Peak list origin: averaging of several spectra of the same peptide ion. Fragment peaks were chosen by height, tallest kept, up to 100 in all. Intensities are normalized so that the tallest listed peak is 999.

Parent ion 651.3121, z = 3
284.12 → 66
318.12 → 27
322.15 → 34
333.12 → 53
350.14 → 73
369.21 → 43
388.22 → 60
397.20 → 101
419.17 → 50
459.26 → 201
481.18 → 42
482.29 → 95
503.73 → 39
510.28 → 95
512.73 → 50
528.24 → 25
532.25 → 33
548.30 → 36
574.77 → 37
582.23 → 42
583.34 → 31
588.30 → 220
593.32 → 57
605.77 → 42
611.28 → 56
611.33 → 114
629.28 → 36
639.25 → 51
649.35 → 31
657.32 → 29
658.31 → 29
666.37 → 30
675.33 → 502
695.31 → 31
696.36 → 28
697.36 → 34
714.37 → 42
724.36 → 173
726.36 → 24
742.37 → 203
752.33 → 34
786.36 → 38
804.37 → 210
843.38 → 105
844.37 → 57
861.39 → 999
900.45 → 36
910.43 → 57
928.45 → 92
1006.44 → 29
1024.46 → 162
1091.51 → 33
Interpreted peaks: 284.12 b(3) | 322.15 internal W(ox)F-CO | 350.14 internal W(ox)F | 369.21 a(4) | 388.22 y(3) | 397.20 b(4) | 459.26 y(4) | 481.18 internal MW(ox)F | 482.29 a(5) | 510.28 b(5) | 582.23 internal TMW(ox)F | 583.34 a(6) | 588.30 y(5) | 593.32 b(6)-H2O | 605.77 y(10)++ | 611.33 b(6) | 657.32 y(6)-H2O | 658.31 y(6)-NH3 | 675.33 y(6) | 714.37 a(7) | 724.36 b(7)-H2O | 742.37 b(7) | 786.36 y(7)-H2O | 804.37 y(7) | 843.38 y(8)-H2O | 844.37 y(8)-NH3 | 861.39 y(8) | 1091.51 b(9)
Best match: GPELLTMW(ox)FGESEANVR
ID confidence: very strong
Modified residues: oxidation on W8
Theoretical neutral mass: 1950.9146 Da
Matched intensity: 78%
Backbone bonds with an ion: 11 of 16

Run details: The sample comes from Zea mays. Method used for fragmentation: CID.